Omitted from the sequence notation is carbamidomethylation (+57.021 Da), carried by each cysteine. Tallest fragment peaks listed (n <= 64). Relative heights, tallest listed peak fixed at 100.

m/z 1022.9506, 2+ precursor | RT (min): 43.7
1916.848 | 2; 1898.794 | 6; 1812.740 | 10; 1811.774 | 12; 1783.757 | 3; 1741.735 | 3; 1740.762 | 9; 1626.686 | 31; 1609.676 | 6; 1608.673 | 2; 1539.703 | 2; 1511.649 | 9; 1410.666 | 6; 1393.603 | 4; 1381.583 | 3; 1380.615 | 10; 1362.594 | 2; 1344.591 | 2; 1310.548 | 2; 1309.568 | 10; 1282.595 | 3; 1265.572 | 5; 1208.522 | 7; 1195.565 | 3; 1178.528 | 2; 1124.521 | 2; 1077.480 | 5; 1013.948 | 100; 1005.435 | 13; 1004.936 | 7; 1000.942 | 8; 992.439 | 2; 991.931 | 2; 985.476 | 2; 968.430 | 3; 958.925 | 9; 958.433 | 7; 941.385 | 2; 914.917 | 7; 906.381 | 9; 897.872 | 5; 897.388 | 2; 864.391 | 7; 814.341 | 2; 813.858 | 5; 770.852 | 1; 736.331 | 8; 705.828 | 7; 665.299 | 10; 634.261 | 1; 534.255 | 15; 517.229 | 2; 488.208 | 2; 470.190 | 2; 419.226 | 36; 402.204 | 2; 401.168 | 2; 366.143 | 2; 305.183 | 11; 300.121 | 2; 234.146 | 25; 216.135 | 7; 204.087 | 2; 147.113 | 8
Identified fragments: y(1) +K 147.113; y(2) +S 234.146; y(3) +A 305.183; y(4) +N 419.226; y(5) +D 534.255; y(6) +M 665.299; y(7) +A 736.331; y(9) +MT 968.430; y(10) +R 1124.521; y(11) +A 1195.565; y(12) +S 1282.595; y(13) +Q 1410.666; y(13)(2+) 705.828; y(14) +E 1539.703; y(15)(2+) +S 813.858; y(16)(2+) +T 864.391; y(17)(2+) +T 914.917; y(18)(2+) +S 958.433; b(10) 1077.480; b(11) +M 1208.522; b(12) +T 1309.568; b(13) +A 1380.615; b(14) +M 1511.649; b(15) +D 1626.686; b(17) +NA 1811.774; b(17)(2+) 906.381; b(18) +S 1898.794; y(2)-H2O 216.135; y(4)-NH3 402.204; y(5)-NH3 517.229; y(11)-NH3 1178.528; y(12)-NH3 1265.572; b(3)-H2O 300.121; b(4)-H2O 401.168; b(5)-H2O 488.208; b(13)-H2O 1362.594; b(15)-H2O 1608.673; b(15)-NH3 1609.676; b(17)-H2O(2+) 897.388; b(17)-NH3(2+) 897.872; b(18)-NH3(2+) 941.385; a(17) 1783.757; prec-H2O(2+) 1013.948
Proposed sequence: ESTTSEQSARMTAMDNASK
Probability: 0.99
Modified residues: none; Monoisotopic mass: 2043.8837 Da; Explained intensity: 82%; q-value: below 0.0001; Organism: Mus musculus; Stretches of unproven order: none

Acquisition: The sample was prepared from Mus musculus. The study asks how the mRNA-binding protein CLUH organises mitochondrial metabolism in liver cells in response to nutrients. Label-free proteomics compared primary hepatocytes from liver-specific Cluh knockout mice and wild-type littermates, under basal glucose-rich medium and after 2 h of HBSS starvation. Conditions of this sample: material: primary hepatocytes; genotype: liver-specific Cluh knockout. The digest was prepared with trypsin. MS2 spectra: HCD, acquired on Q Exactive.